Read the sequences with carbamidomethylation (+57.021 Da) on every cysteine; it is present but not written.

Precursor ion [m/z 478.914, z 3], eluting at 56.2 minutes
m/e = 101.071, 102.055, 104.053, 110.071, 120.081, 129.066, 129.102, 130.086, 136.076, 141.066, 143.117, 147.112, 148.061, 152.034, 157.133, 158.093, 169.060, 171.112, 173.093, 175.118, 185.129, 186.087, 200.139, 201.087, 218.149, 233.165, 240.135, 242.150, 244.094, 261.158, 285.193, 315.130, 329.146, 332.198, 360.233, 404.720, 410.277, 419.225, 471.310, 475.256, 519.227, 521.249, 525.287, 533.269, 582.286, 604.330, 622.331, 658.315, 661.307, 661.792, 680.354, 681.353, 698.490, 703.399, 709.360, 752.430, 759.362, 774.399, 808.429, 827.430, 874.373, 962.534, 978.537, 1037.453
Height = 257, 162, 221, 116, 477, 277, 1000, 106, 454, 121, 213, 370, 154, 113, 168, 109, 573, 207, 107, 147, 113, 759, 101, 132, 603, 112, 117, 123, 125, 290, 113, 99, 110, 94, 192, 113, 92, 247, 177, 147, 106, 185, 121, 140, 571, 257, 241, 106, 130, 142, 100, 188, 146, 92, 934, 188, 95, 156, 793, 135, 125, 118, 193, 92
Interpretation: GQEAAGIVSFDGKR
Confidence: high
PTMs: none; Explained intensity: 39%; Stretches of unproven order: G1-Q2, G6-I7, G12-K13
Matched peaks:
709.360	y6
808.429	y7
186.087	b2
169.060	b2-NH3
120.081	immonium F
101.071	immonium Q
622.331	y5
978.537	y9
360.233	y3
102.055	immonium E
475.256	y4
175.118	y1
242.150	internal-AGI
525.287	y10++
404.720	y7++
329.146	internal-QEA
158.093	a2
680.354	y13-H2O++
315.130	b3

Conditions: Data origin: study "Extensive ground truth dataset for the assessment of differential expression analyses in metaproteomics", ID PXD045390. Proteins were proteolysed with trypsin. The peptide ions were fragmented by HCD; the mass spectrometer was Orbitrap Exploris 480.